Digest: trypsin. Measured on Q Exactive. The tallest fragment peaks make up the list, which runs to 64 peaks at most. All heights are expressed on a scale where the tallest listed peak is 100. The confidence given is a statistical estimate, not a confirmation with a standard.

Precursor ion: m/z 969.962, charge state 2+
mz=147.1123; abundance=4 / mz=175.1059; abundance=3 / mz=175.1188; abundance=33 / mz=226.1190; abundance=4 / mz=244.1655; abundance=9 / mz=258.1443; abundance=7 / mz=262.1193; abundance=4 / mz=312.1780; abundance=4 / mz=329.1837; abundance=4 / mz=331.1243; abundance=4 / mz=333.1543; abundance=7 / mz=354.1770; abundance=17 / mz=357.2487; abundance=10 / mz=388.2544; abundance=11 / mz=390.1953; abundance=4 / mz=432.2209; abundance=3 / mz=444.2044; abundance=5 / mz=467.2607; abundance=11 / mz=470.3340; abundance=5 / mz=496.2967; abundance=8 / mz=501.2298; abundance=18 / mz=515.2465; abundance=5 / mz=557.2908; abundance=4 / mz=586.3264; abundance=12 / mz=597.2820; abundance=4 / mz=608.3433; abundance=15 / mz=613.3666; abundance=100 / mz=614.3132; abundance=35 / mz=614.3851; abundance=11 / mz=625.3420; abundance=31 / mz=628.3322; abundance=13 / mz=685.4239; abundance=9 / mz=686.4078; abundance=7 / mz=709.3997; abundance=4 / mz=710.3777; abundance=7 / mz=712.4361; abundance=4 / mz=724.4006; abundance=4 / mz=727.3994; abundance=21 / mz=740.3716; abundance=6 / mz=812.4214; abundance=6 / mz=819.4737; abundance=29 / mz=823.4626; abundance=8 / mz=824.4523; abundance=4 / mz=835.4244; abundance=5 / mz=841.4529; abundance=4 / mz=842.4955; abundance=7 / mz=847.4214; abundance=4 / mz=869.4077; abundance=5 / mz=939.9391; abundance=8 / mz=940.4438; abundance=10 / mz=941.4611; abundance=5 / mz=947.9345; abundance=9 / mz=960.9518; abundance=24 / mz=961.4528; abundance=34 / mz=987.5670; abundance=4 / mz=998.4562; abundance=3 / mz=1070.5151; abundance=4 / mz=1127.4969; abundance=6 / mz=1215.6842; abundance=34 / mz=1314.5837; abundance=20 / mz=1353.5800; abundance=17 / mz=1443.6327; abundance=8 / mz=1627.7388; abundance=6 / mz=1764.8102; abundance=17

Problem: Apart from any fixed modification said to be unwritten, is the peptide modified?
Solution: Modifications to report: none.

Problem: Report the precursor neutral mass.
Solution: 1937.909 Da, i.e. (m/z − 1.00728) × 2.

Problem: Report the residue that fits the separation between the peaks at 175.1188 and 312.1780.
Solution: The peaks are 137.0592 apart, matching histidine (H) with residue mass 137.0589.

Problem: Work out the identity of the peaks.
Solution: 175.1188: y(1), 258.1443: SLG internal, 312.1780: y(2), 496.2967: y(4), 586.3264: b(6), 625.3420: y(5), 740.3716: y(6), 812.4214: b(8), 869.4077: y(7), 941.4611: b(9), 960.9518: precursor-H2O(2+), 961.4528: precursor-NH3(2+), 998.4562: y(8), 1070.5151: b(10), 1127.4969: y(9), 1314.5837: b(12), 1353.5800: y(11), 1443.6327: b(13), 1627.7388: b(15), 1764.8102: b(16)

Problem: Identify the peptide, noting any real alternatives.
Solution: {"ATSLGRPEEEEDELAHR": 0.99}

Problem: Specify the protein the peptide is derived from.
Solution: Oxygen-dependent coproporphyrinogen-III oxidase, mitochondrial (CPOX, P36551, Homo sapiens), residues 110 to 126.

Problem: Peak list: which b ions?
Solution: b6, b8, b9, b10, b12, b13, b15 and b16.

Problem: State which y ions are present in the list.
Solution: y1, y2, y4, y5, y6, y7, y8, y9 and y11.